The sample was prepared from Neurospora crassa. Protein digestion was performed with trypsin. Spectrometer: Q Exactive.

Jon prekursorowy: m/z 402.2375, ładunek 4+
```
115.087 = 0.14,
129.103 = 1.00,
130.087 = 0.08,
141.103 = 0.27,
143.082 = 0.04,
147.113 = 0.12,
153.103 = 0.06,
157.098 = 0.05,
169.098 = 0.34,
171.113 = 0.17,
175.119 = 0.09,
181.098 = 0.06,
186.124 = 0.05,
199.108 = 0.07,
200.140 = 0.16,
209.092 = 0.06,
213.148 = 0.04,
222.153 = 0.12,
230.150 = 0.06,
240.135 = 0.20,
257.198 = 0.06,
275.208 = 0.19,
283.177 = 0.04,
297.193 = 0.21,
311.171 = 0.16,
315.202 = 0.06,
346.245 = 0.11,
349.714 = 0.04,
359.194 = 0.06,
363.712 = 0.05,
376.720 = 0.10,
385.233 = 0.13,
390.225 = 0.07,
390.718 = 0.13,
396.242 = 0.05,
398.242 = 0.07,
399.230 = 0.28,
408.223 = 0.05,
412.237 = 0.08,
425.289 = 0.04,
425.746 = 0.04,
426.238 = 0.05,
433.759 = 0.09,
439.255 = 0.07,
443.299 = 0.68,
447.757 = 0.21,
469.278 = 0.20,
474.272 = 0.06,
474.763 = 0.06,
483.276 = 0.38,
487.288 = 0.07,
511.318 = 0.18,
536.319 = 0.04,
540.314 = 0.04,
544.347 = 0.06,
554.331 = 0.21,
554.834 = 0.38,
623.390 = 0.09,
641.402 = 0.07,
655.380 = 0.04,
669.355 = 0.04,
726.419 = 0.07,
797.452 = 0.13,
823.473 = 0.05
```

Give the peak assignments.
147.113 [y1], 275.208 [y2], 346.245 [y3], 443.299 [y4], 222.153 [y4 2+], 544.347 [y5], 641.402 [y6], 359.194 [b3], 487.288 [b4], 655.380 [b6], 726.419 [b7], 363.712 [b7 2+], 797.452 [b8], 399.230 [b8 2+], 447.757 [b9 2+], 483.276 [b10 2+], 129.103 [y1-H2O], 130.087 [y1-NH3], 257.198 [y2-H2O], 425.289 [y4-H2O], 623.390 [y6-H2O], 396.242 [y8-H2O 2+], 240.135 [b2-H2O], 469.278 [b4-H2O], 390.225 [b8-H2O 2+], 390.718 [b8-NH3 2+], 474.272 [b10-H2O 2+], 474.763 [b10-NH3 2+], 230.150 [a2], 115.087 [int. AA-CO], 141.103 [int. PA-CO], 143.082 [int. AA], 169.098 [int. PA], 171.113 [int. PT-CO], 181.098 [int. PT-H2O], 199.108 [int. PT], 200.140 [int. AK], 297.193 [int. KPA], 311.171 [int. PAAA], 398.242 [int. TKPA], 408.223 [int. PAAAP]

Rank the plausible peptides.
1) KETKPAAAPAPTPAKK (99%)

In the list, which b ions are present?
b3, b4, b6, b7, b8, b9 and b10.

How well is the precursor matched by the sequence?
The m/z should be 402.2385 in theory, so the error is -2.5 ppm.